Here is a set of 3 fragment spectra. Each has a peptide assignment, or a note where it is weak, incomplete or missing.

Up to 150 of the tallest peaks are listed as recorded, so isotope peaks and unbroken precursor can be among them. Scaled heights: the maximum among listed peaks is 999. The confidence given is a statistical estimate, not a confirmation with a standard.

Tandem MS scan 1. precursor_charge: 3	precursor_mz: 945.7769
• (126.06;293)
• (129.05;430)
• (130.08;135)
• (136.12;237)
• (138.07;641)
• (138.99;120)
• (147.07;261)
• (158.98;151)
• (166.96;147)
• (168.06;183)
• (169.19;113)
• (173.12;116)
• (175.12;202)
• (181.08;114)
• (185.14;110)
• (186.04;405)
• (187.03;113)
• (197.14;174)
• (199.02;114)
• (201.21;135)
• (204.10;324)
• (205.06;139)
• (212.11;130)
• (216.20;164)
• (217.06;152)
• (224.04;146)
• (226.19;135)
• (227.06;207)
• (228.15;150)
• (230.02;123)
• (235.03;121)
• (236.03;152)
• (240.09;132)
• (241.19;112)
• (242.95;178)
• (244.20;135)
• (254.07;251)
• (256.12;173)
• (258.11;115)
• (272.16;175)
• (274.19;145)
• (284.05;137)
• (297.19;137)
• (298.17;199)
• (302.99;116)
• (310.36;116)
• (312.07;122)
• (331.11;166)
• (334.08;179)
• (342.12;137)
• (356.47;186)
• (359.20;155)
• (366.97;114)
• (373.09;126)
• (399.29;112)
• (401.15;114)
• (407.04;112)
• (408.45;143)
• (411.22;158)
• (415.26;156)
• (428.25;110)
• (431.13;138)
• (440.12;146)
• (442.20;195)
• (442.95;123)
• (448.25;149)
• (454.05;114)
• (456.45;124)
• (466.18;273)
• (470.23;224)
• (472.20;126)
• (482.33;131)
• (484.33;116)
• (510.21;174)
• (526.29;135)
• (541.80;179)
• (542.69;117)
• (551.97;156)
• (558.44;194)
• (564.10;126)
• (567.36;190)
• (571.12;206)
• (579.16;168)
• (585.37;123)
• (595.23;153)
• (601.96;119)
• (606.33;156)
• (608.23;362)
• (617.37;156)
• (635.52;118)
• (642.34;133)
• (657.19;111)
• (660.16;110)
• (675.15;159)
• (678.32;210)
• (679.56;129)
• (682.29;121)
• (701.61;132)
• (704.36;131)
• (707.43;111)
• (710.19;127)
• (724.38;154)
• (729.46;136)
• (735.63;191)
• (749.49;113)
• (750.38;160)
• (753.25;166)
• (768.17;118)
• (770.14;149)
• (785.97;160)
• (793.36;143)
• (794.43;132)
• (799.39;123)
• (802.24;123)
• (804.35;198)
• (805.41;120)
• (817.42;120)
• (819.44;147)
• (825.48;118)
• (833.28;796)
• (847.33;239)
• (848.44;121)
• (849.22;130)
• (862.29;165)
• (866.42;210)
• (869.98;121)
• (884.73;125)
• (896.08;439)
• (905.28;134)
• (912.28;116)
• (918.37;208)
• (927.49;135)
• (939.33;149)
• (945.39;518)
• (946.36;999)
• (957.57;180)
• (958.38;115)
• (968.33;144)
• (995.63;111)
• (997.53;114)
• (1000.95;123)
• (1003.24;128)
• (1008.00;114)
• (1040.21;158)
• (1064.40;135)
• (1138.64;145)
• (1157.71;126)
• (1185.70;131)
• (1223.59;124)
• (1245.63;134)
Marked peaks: -
Best candidate: no confident match

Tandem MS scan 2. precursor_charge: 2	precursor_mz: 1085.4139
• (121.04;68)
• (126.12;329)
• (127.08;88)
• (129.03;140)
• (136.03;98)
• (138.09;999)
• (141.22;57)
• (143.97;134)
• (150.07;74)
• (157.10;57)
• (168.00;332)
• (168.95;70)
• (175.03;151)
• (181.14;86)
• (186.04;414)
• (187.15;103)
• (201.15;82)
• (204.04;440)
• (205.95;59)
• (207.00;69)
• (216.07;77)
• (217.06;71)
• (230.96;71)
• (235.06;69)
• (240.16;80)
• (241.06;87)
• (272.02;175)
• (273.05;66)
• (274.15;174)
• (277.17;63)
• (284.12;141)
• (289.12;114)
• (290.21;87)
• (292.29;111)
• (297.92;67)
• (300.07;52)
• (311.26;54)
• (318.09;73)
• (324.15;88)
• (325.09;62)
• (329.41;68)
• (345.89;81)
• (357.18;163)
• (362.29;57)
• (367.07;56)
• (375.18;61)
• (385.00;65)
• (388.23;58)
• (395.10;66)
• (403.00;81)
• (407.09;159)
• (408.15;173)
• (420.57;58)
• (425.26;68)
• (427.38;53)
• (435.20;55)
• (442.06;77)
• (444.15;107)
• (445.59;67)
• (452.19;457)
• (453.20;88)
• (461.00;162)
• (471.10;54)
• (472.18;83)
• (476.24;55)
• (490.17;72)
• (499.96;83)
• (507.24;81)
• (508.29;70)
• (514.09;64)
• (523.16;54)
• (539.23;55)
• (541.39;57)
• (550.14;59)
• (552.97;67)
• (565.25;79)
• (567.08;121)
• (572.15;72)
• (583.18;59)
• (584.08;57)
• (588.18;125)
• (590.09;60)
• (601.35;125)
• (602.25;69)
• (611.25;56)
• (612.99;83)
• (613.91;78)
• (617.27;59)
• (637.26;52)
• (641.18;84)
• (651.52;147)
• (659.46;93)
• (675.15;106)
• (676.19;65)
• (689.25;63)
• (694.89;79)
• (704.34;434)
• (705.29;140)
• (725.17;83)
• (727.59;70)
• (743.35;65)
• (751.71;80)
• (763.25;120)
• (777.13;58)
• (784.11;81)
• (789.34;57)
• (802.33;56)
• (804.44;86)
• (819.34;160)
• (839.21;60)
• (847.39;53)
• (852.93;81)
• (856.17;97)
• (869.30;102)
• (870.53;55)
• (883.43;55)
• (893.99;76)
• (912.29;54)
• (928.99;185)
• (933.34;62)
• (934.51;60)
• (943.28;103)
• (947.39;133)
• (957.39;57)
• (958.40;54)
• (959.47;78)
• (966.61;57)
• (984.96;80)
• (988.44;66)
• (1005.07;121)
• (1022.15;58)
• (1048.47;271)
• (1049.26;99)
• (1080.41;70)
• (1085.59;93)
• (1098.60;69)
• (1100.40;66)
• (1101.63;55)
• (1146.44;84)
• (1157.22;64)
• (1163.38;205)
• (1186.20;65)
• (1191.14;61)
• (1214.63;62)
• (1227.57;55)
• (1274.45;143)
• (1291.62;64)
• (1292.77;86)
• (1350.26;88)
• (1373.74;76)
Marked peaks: y1 = 175.03 | y3 = 289.12 | y4 = 452.19 | y6 = 704.34 | y7 = 819.34 | y8 = 947.39 | y9 = 1048.47 | y10 = 1163.38 | b2 = 216.07 | y1-18 = 157.10 | y4-17 = 435.20 | y10-17 = 1146.44 | y11-17 = 1274.45 | y16-98^2 = 928.99 | imm(Y) = 136.03 | y4 13C = 453.20 | y6 13C = 705.29
Best candidate: SQGS[+79.9663]FEYQDTQDHDYGGR
Estimated probability: 60%
Other candidates: SQGSFEY[+79.9663]QDTQDHDYGGR (confidence 30%); S[+79.9663]QGSFEYQDTQDHDYGGR (confidence 10%)

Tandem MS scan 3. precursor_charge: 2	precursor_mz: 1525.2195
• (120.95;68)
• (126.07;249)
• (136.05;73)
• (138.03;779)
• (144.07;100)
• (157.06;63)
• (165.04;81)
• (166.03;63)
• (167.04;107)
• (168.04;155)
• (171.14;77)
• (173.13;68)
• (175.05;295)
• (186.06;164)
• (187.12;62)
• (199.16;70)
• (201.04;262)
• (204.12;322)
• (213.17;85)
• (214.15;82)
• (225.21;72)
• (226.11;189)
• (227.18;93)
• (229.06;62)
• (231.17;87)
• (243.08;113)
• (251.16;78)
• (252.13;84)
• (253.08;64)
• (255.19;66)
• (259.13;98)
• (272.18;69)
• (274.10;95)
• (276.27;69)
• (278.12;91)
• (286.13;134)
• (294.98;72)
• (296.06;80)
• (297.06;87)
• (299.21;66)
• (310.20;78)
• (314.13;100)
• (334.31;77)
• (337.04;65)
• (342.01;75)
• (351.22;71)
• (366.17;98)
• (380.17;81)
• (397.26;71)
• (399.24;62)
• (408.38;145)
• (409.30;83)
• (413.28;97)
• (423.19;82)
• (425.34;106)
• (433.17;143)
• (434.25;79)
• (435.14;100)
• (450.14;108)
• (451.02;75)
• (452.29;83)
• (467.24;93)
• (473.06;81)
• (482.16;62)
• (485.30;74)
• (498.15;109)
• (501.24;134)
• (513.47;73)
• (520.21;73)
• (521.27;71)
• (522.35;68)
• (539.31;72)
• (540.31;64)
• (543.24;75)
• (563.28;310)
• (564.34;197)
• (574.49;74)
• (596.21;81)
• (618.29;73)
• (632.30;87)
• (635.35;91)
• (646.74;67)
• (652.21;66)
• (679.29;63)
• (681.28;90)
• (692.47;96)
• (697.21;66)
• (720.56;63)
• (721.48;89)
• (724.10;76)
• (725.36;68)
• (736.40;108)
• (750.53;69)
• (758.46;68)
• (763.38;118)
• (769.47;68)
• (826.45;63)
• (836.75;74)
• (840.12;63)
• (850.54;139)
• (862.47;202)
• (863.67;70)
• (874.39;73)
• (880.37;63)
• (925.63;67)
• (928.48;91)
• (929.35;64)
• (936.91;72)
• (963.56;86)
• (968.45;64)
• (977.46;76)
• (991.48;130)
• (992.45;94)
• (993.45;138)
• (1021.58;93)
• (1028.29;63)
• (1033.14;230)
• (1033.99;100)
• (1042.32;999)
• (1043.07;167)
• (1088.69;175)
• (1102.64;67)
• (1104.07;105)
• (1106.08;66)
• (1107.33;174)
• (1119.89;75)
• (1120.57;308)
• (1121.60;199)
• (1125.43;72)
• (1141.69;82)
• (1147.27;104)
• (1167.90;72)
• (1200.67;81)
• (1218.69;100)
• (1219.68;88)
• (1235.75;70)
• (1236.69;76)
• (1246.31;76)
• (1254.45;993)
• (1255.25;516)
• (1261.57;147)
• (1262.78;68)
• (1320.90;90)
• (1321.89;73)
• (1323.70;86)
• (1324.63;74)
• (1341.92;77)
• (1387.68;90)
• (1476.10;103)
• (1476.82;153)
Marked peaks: -
Best candidate: no peptide assigned

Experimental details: The sample was obtained from Mus musculus. Acquired on Orbitrap Fusion Lumos. The fragment scans are low resolution (about ±0.5 m/z).